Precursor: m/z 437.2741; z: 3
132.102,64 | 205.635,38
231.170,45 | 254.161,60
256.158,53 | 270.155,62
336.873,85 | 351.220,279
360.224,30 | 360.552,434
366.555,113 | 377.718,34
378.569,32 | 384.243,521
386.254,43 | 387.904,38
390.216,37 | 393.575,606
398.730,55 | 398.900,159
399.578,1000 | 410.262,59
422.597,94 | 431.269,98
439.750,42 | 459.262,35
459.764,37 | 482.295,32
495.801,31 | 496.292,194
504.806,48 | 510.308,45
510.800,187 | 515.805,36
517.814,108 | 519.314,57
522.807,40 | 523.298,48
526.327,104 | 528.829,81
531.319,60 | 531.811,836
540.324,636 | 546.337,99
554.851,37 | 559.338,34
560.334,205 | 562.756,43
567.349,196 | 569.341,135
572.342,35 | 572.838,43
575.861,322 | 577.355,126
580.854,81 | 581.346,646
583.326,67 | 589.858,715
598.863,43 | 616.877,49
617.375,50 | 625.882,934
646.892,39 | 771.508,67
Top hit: RPRETRVIAVL
Confidence: 99%
Chemical formula: C57H104N20O15 | Monoisotopic mass: 1308.7990 Da | Precursor error: +1.1 ppm | Protein: MHC class II transactivator (CIITA, P33076) | Residues: 409-419 | Taxon: Homo sapiens | Precursor neutral mass: 1308.800 Da | Order not fixed by the main ion series: T5-R6, V7-I8
Fragment annotation: y1 (132.102), b3++ (205.635), y2 (231.170), b2 (254.161), b4++ (270.155), y7++ (386.254), b6-NH3++ (390.216), b6++ (398.730), b3 (410.262), p-H2O+++ (431.269), b7-NH3++ (439.750), b8-H2O++ (495.801), b8-NH3++ (496.292), b8++ (504.806), y9++ (528.829), b9-H2O++ (531.319), b9-NH3++ (531.811), b9++ (540.324), y10++ (577.355), b10-H2O++ (580.854), b10-NH3++ (581.346), b10++ (589.858), y7 (771.508)

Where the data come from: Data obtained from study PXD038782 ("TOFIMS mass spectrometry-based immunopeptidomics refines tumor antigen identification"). The sample was sourced from Homo sapiens. Sample details: extract: HLA ligand immunoaffinity purification; method: Orbitrap Fusion Lumos DDA. There was no protease digestion in this experiment. MS2 fragmentation method: CID.